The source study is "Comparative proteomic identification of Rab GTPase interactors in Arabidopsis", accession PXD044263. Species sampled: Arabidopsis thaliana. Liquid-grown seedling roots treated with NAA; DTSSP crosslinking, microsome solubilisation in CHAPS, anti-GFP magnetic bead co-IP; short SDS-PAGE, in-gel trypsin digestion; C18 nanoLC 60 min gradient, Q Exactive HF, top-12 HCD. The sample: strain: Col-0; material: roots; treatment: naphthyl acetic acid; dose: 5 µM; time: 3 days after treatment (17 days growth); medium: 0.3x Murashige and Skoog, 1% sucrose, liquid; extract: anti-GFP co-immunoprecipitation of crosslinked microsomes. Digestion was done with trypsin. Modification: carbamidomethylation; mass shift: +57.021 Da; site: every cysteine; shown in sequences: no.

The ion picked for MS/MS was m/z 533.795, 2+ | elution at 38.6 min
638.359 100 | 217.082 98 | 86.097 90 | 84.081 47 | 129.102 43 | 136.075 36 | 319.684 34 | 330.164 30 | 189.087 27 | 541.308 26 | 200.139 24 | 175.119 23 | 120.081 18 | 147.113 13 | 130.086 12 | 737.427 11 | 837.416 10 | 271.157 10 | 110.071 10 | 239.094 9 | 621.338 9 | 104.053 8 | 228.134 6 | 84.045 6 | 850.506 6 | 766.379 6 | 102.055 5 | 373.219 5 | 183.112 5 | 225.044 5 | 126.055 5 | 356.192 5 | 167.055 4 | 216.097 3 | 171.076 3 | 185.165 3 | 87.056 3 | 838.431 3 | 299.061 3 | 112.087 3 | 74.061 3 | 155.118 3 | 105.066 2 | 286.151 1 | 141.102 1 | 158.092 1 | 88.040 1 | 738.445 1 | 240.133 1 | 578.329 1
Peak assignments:
  74.06 immonium T
  84.05 immonium E-18
  86.10 immonium L/I
  102.06 immonium E
  112.09 immonium R-17
  158.09 y1-17
  175.12 y1
  189.09 a2
  217.08 b2
  271.16 y5^2+
  319.68 y6^2+
  330.16 b3
  356.19 y3-17
  373.22 y3
  541.31 y5
  621.34 y6-17
  638.36 y6
  737.43 y7
  850.51 y8
Peptide: SEIVPPAPTR
P(correct): 90%
Modifications: none; Elemental formula: C47H79N13O15; Calculated monoisotopic mass: 1065.5819 Da; Explained intensity: 63%; Bond coverage: 6 of 9; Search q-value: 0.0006